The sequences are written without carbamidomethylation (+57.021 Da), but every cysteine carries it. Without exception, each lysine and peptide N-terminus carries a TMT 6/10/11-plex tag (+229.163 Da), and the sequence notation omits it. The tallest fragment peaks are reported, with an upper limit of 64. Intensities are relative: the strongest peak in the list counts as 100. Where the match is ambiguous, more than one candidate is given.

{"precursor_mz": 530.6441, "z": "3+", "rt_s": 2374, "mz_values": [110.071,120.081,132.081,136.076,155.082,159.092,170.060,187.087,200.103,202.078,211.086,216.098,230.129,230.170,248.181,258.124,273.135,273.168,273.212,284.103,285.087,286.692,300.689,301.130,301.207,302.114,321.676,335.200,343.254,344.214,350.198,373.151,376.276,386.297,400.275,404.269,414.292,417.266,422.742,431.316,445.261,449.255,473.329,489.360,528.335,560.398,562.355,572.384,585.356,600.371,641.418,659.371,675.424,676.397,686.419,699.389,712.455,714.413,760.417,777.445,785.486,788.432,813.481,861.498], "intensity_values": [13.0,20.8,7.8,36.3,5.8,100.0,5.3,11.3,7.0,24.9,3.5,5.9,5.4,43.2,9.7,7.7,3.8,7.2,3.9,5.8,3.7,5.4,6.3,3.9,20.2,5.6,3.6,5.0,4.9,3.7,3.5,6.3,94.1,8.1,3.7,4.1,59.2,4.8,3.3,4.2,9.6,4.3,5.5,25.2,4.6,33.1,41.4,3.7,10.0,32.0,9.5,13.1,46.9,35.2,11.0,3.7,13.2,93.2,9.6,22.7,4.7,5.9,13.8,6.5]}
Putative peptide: AIWNVTNWK (0.99)
Modified residues: only the fixed ones | Precursor mass error: -1.7 ppm | Backbone bonds with an ion: 8 of 8 | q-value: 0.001 | Measured neutral mass: 1588.910 Da | Peptide ends: one end was not made by the enzyme
Matched peaks: imm W (159.092) | int. TN (216.098) | whole tag (230.170) | int. WN-CO (273.135) | y2-NH3++ (273.168) | a1+ (273.212) | int. WN (301.130) | b1+ (301.207) | y1+ (376.276) | a2+ (386.297) | b2+ (414.292) | y2+ (562.355) | b3+ (600.371) | y3-NH3+ (659.371) | y3+ (676.397) | a4+ (686.419) | b4+ (714.413) | y4-NH3+ (760.417) | y4+ (777.445) | a5+ (785.486) | b5+ (813.481)

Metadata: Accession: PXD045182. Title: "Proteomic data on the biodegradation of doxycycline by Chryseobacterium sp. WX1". The specimen is from Chryseobacterium sp. P567. Conditions of this sample: strain: WX1; material: cells; time: 24 h; medium: doxycycline degradation medium. Protease: trypsin. Acquired on Orbitrap Exploris 480 with HCD.